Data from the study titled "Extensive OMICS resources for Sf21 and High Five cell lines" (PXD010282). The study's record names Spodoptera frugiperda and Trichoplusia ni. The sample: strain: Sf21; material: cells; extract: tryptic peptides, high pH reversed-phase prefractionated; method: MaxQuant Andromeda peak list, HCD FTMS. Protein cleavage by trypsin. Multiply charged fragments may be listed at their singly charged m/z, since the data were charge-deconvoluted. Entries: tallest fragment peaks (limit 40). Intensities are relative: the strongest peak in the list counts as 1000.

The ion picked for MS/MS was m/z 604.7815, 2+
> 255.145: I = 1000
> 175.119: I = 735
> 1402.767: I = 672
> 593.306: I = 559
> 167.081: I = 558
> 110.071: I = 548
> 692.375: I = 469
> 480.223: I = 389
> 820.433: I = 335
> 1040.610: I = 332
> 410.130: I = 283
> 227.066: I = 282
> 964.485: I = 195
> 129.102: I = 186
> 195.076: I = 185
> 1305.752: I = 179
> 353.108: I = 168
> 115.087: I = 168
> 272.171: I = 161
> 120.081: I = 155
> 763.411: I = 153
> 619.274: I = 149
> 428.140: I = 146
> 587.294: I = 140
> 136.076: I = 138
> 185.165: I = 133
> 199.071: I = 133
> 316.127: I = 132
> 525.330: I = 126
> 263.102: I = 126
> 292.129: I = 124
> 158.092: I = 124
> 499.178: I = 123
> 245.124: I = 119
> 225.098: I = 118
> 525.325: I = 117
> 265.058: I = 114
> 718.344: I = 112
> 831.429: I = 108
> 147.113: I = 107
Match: EDGSGAVLSMSR
Estimated confidence: 99%
Alternative assignments: -
Mods: none | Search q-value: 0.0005 | Precursor neutral mass: 1207.548 Da
Matched peaks:
ion	m/z
y1	175.119
y5	593.306
y6	692.375
y4	480.223
y8	820.433
b2-H2O	227.066
y10	964.485
y7	763.411
b5-H2O	428.140
y1-NH3	158.092
b6-H2O	499.178
y2-NH3	245.124